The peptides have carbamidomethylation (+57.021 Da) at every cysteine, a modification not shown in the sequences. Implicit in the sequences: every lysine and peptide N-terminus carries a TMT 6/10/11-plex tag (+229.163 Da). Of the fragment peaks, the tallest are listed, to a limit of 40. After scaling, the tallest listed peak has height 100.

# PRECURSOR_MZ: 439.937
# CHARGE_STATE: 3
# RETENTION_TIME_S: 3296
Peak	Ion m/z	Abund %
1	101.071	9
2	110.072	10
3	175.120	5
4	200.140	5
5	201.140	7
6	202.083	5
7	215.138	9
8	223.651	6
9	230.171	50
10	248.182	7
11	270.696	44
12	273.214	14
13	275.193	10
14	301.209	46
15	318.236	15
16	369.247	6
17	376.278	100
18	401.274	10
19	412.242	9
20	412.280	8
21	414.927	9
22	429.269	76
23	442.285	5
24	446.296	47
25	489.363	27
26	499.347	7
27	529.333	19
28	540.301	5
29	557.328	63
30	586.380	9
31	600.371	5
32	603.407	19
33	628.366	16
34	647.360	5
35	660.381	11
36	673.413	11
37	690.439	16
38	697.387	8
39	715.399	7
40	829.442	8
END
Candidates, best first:
  AQQASNIK, probability 0.99
Formula: C51[13C]8H102N14[15N]2O17 | Calculated monoisotopic mass: 1316.7818 Da | Bonds covered: 7 of 7 | From protein: Iron-sulfur cluster carrier protein (Dhaf_3049, B8G011) | Residues: 29-36 | Species: Desulfitobacterium hafniense | Residues the ladder does not order: none
Assignments:
376.28 → y1
489.36 → y2
603.41 → y3
690.44 → y4
301.21 → b1
429.27 → b2
557.33 → b3
628.37 → b4
715.40 → b5
829.44 → b6
586.38 → y3-NH3
673.41 → y4-NH3
412.24 → b2-NH3
540.30 → b3-NH3
697.39 → b5-H2O
273.21 → a1
401.27 → a2
529.33 → a3
600.37 → a4
202.08 → int. SN
101.07 → imm. Q
230.17 → cleaved tag

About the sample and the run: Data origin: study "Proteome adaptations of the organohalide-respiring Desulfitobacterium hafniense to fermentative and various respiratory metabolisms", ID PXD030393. Sample from Desulfitobacterium hafniense DCB-2. The sample: strain: DCB-2; material: cells; extract: OFF-Gel peptide fraction; fraction: 12. Digested with trypsin. Setup: Orbitrap Fusion Lumos, HCD.